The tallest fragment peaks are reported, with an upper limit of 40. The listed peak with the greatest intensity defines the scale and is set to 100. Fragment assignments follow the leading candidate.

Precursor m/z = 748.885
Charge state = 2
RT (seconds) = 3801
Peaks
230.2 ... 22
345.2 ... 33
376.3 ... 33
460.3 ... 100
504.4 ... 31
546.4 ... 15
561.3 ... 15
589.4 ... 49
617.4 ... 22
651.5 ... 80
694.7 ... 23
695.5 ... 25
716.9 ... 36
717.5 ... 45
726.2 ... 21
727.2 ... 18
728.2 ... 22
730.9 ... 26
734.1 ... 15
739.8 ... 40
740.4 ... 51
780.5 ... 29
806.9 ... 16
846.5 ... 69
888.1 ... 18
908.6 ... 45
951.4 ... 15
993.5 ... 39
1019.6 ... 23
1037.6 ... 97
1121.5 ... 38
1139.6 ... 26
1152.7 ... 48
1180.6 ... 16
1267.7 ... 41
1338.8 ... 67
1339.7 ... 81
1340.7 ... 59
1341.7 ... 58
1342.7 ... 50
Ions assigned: 376.3 (y_1 +K(tmt)); 504.4 (y_2 +Q); 651.5 (y_3 +F); 780.5 (y_4 +E); 908.6 (y_5 +Q); 1037.6 (y_6 +E); 1152.7 (y_7 +D); 345.2 (b_1 +(tmt)-D); 460.3 (b_2 +D); 589.4 (b_3 +E); 846.5 (b_5 +QE); 993.5 (b_6 +F); 1121.5 (b_7 +Q); 1019.6 (y_6-H2O); 561.3 (a_3); 739.8 (p-H2O²⁺)
Putative peptide: (tmt)-DDEQEFQK(tmt)
ID confidence: confident, 99%
PTMs: a TMT 6/10/11-plex tag on the N-terminus and a TMT 6/10/11-plex tag on K8; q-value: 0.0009; From protein: Guanylate-binding protein 3 (Gbp3, Q61107); Position in protein: 368-375; Observed mass: 1495.755 Da; Order taken from the database: none

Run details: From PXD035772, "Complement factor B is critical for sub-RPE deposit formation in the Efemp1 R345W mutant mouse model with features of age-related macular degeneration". The sample derives from Mus musculus. The protein sample was treated with trypsin for digestion. Peptides were fragmented with CID and the spectra were recorded on Orbitrap Fusion Lumos. Fragment masses are of low resolution, good to about 0.5 m/z.